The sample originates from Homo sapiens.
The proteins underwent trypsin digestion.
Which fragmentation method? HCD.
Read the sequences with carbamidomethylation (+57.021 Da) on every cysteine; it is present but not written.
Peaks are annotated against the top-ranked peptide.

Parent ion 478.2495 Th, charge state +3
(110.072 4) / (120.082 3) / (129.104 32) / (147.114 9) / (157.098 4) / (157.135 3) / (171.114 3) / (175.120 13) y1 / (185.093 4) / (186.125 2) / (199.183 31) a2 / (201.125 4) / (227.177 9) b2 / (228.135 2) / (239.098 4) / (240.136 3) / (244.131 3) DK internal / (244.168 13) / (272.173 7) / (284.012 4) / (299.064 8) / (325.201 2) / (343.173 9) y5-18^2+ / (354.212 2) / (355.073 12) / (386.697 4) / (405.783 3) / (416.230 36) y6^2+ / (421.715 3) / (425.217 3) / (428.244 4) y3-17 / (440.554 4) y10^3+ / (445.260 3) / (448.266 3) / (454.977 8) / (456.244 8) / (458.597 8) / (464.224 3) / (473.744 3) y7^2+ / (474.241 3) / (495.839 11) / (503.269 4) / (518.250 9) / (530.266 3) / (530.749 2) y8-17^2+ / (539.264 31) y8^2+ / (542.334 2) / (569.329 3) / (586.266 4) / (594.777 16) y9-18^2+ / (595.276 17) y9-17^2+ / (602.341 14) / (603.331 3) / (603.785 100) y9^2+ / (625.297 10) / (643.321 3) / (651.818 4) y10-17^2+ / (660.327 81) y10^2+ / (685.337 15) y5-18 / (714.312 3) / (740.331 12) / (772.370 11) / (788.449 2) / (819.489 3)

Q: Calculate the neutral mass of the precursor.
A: With 1.00728 as the proton mass, (m/z − 1.00728) × 3 = 1431.727 Da.

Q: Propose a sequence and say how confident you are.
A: ILEMDKEENRR - near certain